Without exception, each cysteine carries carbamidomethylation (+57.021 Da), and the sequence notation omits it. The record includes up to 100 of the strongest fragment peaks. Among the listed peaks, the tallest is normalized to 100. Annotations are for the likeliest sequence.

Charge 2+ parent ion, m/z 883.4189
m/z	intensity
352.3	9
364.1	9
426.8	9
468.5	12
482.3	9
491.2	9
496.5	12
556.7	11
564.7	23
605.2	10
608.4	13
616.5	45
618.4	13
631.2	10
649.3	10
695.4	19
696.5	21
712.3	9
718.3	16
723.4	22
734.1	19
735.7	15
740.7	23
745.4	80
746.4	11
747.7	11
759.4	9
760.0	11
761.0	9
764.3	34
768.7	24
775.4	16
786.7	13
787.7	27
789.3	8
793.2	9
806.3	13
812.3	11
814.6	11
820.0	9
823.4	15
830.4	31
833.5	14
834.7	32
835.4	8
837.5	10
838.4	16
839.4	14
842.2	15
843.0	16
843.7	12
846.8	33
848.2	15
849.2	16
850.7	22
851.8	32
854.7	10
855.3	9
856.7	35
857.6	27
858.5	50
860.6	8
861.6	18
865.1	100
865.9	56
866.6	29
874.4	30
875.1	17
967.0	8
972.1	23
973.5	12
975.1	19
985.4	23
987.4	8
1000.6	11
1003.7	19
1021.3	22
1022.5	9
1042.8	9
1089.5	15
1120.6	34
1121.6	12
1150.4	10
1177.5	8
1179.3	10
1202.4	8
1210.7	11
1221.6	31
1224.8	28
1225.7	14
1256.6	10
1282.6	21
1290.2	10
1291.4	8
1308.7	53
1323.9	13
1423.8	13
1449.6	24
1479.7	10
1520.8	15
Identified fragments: 616.5 (y6) | 745.4 (y7) | 746.4 (y7 isotope) | 775.4 (b8-H2O) | 858.5 (y8) | 874.4 (precursor-H2O 2+) | 973.5 (y9) | 1120.6 (y10) | 1121.6 (y10 isotope) | 1221.6 (y11) | 1308.7 (y12) | 1449.6 (b14) | 1520.8 (b15)
Sequence: TEGGLSTM[Oxidation]DIEGNQAVK
P(correct): 0.99
Formula: C71H120N20O30S
Monoisotopic mass: 1764.8200 Da
Precursor error: +1.8 ppm
Intensity explained: 22%
Cleavages seen: 9 of 16
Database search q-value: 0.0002
Protein: Heat shock 70 kDa protein 14 (KP509_06G059800, A0A8T2UL93)
Protein positions: 516-532
Organism: Ceratopteris richardii
Residues the ladder does not order: T1-L5, G12-Q14, V16-K17

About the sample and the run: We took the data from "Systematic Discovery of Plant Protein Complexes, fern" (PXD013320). Taxonomy: Ceratopteris richardii. Sample details: run type: fraction series; material: frond extract; extract: native extract, size exclusion chromatography. Protein cleavage by trypsin. For these measurements the instrument was Orbitrap Fusion. The fragment scans are low resolution (about ±0.5 m/z).